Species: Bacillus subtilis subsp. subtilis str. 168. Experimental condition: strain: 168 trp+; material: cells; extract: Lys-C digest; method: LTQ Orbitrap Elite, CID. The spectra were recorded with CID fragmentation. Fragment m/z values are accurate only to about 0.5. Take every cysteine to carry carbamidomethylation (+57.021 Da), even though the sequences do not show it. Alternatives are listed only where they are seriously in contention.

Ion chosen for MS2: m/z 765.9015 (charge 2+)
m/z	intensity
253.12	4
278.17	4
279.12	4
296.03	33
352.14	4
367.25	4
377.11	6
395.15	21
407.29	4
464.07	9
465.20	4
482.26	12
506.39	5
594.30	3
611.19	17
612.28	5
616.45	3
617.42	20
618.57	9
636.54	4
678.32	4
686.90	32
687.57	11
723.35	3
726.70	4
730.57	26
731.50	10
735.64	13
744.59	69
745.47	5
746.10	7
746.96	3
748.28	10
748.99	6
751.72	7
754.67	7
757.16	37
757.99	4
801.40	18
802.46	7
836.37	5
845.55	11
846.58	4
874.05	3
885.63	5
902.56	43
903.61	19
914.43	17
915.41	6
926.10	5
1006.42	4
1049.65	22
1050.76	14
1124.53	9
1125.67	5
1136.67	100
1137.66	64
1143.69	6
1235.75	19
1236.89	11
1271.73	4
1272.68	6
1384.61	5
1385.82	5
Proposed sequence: (+43.01)-DHVSFGDLPLFLK
How sure: fair
Other possibilities: none
Annotation: 1136.67 is y10, 1137.66 is y10 iso1, 902.56 is y8, 757.16 is p-H2O 2+, 296.03 is b2, 686.90 is y12 2+, 730.57 is y6, 1049.65 is y9, 395.15 is b3, 617.42 is y5, 903.61 is y8 iso1, 1235.75 is y11, 801.40 is b7, 914.43 is b8, 611.19 is b5-H2O, 1050.76 is y9 iso1, 482.26 is b4, 1236.89 is y11 iso1, 845.55 is y7, 731.50 is y6 iso1, 464.07 is b4-H2O, 1124.53 is b10, 802.46 is b7 iso1, 377.11 is b3-H2O, 915.41 is b8 iso1, 885.63 is y8-NH3, 1384.61 is b12, 1125.67 is b10 iso1, 367.25 is a3, 1271.73 is b11, 846.58 is y7 iso1, 279.12 is b2-NH3, 407.29 is y3, 278.17 is b2-H2O